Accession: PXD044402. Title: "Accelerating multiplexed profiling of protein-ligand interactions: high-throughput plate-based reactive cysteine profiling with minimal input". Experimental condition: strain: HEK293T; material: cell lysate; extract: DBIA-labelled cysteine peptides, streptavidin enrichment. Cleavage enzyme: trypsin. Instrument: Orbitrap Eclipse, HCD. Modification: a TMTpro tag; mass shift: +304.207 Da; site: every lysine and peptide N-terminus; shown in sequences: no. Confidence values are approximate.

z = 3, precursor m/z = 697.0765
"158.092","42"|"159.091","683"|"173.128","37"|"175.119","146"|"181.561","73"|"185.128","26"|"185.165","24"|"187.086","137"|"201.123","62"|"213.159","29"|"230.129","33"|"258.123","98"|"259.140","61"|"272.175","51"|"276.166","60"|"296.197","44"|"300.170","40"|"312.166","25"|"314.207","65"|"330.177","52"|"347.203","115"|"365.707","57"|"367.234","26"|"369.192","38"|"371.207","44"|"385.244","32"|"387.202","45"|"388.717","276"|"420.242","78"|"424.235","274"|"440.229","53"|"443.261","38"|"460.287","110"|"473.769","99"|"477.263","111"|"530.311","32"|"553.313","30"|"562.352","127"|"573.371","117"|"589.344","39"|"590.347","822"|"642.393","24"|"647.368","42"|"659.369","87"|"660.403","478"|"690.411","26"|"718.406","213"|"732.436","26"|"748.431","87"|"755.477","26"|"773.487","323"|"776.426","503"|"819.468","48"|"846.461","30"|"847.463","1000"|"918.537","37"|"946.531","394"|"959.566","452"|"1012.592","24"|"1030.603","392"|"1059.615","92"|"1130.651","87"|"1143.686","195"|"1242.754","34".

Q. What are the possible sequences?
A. DGLWAVLAWLSILATR (confidence 99%)

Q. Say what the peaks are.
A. 847.463 b(5) | 590.347 b(3) | 159.091 imm(W) | 776.426 b(4) | 660.403 y(6) | 959.566 y(8) | 946.531 b(6) | 1030.603 y(9) | 773.487 y(7) | 1143.686 y(10) | 175.119 y(1) | 562.352 a(3) | 573.371 y(5) | 347.203 y(3) | 477.263 b(2) | 460.287 y(4) | 258.123 internal WA | 1059.615 b(7) | 748.431 a(4) | 1130.651 b(8) | 420.242 b(1) | 314.207 internal LSI | 201.123 internal LS | 259.140 y(2)-NH3 | 276.166 y(2) | 330.177 y(3)-NH3 | 272.175 internal LW-CO | 819.468 a(5) | 387.202 internal WLS | 296.197 internal LSI-H2O | 371.207 internal LWA | 158.092 y(1)-NH3 | 300.170 internal LW | 369.192 internal WLS-H2O | 443.261 y(4)-NH3 | 173.128 internal LS-CO | 918.537 a(6) | 1242.754 y(11) | 230.129 internal WA-CO | 385.244 internal SILA | 213.159 internal VL | 185.128 internal LA | 755.477 y(7)-H2O | 642.393 y(6)-H2O | 1012.592 y(9)-H2O | 185.165 internal VL-CO

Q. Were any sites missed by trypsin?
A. Count: 0.